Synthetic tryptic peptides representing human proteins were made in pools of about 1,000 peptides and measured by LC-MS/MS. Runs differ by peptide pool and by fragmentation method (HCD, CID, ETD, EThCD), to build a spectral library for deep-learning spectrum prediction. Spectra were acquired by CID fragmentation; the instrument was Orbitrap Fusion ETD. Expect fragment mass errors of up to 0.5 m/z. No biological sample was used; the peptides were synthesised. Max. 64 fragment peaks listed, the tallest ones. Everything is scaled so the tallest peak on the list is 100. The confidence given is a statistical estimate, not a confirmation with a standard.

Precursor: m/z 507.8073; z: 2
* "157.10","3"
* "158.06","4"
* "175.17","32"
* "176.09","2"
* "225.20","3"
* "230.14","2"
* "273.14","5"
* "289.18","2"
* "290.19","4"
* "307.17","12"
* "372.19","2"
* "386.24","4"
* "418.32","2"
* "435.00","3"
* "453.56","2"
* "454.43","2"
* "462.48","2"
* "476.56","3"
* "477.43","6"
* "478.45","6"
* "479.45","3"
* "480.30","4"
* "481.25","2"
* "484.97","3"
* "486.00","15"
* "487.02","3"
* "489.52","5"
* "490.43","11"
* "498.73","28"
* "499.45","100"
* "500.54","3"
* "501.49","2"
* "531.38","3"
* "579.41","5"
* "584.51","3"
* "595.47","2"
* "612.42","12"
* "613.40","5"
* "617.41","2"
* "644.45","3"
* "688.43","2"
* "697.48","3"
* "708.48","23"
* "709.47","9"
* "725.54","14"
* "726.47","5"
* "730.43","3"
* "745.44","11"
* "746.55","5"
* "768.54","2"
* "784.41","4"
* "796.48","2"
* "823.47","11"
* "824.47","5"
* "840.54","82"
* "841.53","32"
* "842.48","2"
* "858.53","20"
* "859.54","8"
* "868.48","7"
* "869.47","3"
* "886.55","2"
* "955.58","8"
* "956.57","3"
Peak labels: 175.17 y1 +R | 290.19 y2 +D | 617.41 y5 +TIL | 688.43 y6 +A | 745.44 y7 +G | 858.53 y8 +L | 612.42 b6 | 725.54 b7 +L | 840.54 b8 +D | 157.10 y1-H2O | 158.06 y1-NH3 | 273.14 y2-NH3 | 386.24 y3-NH3 | 595.47 b6-NH3 | 708.48 b7-NH3 | 823.47 b8-NH3 | 697.48 a7 | 498.73 prec-H2O++ | 613.40 b6 isotope | 709.47 b7-NH3 isotope | 726.47 b7 isotope | 746.55 y7 isotope | 824.47 b8-NH3 isotope | 841.53 b8 isotope | 859.54 y8 isotope
First choice: RLGATILDR
P(correct): 99%
Modifications: none; Elemental formula: C43H79N15O13; Calculated mass: 1013.5982 Da; Matched intensity: 57%; Cleavages seen: 7 of 8; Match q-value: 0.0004; Stretches of unproven order: T5-I6